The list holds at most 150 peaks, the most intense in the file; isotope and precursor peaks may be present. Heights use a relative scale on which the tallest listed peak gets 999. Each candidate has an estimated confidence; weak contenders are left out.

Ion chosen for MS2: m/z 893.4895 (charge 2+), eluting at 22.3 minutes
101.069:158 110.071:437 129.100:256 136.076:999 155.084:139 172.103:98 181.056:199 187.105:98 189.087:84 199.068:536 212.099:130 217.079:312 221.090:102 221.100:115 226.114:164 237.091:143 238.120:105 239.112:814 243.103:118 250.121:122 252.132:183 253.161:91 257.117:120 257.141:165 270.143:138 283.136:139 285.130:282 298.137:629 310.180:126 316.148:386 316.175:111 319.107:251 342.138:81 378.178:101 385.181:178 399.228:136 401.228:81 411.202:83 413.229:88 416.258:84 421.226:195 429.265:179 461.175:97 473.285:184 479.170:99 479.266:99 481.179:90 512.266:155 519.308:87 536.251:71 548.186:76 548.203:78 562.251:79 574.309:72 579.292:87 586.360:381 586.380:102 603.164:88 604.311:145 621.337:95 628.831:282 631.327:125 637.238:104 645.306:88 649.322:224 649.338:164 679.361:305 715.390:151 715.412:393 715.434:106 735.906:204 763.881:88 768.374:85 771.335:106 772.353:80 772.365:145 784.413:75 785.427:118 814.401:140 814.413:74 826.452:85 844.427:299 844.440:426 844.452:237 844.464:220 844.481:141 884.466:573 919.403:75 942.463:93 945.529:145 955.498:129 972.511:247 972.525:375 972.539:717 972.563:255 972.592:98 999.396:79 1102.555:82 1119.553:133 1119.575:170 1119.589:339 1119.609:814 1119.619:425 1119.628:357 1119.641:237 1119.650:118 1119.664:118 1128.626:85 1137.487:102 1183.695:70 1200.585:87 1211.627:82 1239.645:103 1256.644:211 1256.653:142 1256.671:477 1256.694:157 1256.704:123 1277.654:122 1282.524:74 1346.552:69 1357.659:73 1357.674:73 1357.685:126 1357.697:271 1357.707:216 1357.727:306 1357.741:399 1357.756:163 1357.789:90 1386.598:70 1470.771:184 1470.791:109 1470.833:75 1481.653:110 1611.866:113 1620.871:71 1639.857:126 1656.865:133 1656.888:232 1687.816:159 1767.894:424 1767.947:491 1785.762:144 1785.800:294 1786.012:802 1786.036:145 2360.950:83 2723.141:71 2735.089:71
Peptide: ESVITHFKEEIGRLQ, 0.99
Modified residues: none
Molecular formula: C79H128N22O25
Calculated monoisotopic mass: 1784.9421 Da
Precursor mass error: +12.5 ppm
Matched intensity: 31%
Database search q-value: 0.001
Organism: Homo sapiens
Order taken from the database: none
What each peak is: y3 = 416.258, y4 = 473.285, y5 = 586.360, y6 = 715.412, y7 = 844.452, y8 = 972.539, y9 = 1119.619, y10 = 1256.671, y10++ = 628.831, y11 = 1357.727, y11++ = 679.361, y12 = 1470.791, y12++ = 735.906, y13++ = 785.427, y14 = 1656.888, b2 = 217.079, b3 = 316.148, b7 = 814.401, b10 = 1200.585, b13++ = 763.881, b14 = 1639.857, y3-NH3 = 399.228, y8-NH3 = 955.498, y10-NH3 = 1239.645, b2-H2O = 199.068, b3-H2O = 298.137, b5-H2O = 512.266, b6-H2O = 649.338, a2 = 189.087, a14 = 1611.866, prec-H2O++ = 884.466, internal-HFK = 413.229, imm(Q) = 101.069, imm(H) = 110.071

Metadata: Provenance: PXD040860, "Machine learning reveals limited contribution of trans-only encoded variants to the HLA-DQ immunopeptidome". The sample originates from Homo sapiens. The sample: run type: fraction series; strain: IHW09061; material: HLA-homozygous B lymphoblastoid cells; medium: RPMI with 15% fetal bovine serum and sodium pyruvate; extract: HLA-DQ-bound peptides (SPVL3 antibody affinity eluate); fraction: RP-HPLC fraction 23. The peptides were not produced by a protease digestion step. Acquisition was done on TripleTOF 5600.